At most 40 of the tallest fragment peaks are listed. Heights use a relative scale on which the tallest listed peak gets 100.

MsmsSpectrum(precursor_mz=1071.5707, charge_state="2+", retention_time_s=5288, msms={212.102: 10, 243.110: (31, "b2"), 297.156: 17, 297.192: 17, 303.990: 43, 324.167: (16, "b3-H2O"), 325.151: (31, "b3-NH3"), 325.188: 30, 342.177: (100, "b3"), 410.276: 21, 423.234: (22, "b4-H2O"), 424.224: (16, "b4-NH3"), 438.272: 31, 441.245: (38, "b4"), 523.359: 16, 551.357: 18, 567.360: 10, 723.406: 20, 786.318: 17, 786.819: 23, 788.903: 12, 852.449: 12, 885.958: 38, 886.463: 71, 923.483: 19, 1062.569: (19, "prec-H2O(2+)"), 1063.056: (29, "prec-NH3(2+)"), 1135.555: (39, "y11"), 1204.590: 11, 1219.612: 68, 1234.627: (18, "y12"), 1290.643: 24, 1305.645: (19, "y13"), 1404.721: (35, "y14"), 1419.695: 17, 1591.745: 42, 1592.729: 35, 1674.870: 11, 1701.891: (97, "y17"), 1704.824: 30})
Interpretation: QNVVPTVVAVGSDVDTDVLSK
Estimated confidence: probable, 90%
PTMs: none | Chemical formula: C92H156N24O34 | Calculated mass: 2141.1216 Da | Intensity explained: 43% | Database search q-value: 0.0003 | From protein: Collagen alpha-2(VI) chain (COL6A2, A0AAA9TXG2) | Residues: 975-995 | Neutral mass: 2141.127 Da

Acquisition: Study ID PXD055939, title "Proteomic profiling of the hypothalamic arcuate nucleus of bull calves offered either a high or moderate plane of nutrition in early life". Derived from Bos taurus. Experimental condition: material: hypothalamic arcuate nucleus. Enzyme: trypsin. Fragmentation: HCD; instrument: Q Exactive HF.